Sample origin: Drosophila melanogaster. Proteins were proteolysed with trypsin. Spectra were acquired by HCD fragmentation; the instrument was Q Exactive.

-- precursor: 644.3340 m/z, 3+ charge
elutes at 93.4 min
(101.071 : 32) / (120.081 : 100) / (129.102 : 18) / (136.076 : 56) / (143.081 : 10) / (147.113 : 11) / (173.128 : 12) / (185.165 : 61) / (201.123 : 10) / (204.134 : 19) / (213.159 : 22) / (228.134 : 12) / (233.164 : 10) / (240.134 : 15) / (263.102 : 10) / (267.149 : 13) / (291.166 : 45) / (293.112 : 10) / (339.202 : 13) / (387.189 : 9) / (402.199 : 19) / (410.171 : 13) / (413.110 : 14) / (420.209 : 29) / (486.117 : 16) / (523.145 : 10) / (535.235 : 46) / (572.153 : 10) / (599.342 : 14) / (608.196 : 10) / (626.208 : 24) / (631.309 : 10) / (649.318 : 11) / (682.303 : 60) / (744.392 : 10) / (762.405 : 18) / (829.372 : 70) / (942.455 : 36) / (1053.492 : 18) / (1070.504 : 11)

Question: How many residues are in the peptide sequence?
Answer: 17 residues long.

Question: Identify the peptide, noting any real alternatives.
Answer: IVGSIEYVQLFFDESGK
Chance of being right: 99%

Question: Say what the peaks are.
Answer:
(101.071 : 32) Imm-Q / (120.081 : 100) Imm-F / (129.102 : 18) y(1)-H2O / (136.076 : 56) Imm-Y / (143.081 : 10) ? / (147.113 : 11) y(1) / (173.128 : 12) int SI-CO / (185.165 : 61) a(2) / (201.123 : 10) int SI / (204.134 : 19) y(2) / (213.159 : 22) b(2) / (228.134 : 12) int VQ / (233.164 : 10) ? / (240.134 : 15) ? / (263.102 : 10) int FD / (267.149 : 13) ? / (291.166 : 45) y(3) / (293.112 : 10) int EY / (339.202 : 13) b(4)-H2O / (387.189 : 9) int GSIE / (402.199 : 19) y(4)-H2O / (410.171 : 13) int FFD / (413.110 : 14) ? / (420.209 : 29) y(4) / (486.117 : 16) ? / (523.145 : 10) ? / (535.235 : 46) y(5) / (572.153 : 10) ? / (599.342 : 14) b(6) / (608.196 : 10) ? / (626.208 : 24) ? / (631.309 : 10) ? / (649.318 : 11) ? / (682.303 : 60) y(6) / (744.392 : 10) b(7)-H2O / (762.405 : 18) b(7) / (829.372 : 70) y(7) / (942.455 : 36) y(8) / (1053.492 : 18) y(9)-NH3 / (1070.504 : 11) ?